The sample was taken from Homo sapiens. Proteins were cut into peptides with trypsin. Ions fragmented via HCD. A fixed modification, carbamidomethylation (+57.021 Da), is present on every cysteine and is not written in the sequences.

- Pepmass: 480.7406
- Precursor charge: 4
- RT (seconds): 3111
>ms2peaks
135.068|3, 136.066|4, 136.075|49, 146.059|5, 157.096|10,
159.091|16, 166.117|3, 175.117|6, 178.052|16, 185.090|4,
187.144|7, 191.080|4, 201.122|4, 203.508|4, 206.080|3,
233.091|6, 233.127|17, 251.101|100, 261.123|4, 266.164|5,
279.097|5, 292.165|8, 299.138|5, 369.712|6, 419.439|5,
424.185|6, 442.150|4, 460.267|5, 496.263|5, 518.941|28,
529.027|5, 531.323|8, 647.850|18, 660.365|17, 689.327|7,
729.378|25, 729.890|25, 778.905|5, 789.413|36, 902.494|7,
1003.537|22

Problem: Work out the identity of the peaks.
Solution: y4 = 531.323; y4^2+ = 266.164; y5 +E = 660.365; y6 +E = 789.413; y7 +I = 902.494; y8 +T = 1003.537; y10^2+ +YK = 647.850; y11^2+ +Y = 729.378; y12^3+ +P = 518.941; b2 +DY = 279.097; a2 = 251.101; int SP-CO = 157.096; int SP = 185.090; int PY-CO = 233.127; int PY = 261.123; int YK = 292.165; int PYY = 424.185; Imm-Y = 136.075

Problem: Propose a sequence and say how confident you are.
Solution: DYSPYYKTIEELRDK (confidence 99%)

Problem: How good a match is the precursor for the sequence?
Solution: That is an error of +1.1 ppm, since the calculated m/z is 480.7401.

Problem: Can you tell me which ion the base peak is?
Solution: The signal at m/z 251.101 is annotated a2: the first 2 residues (DY), charge 1+, minus CO.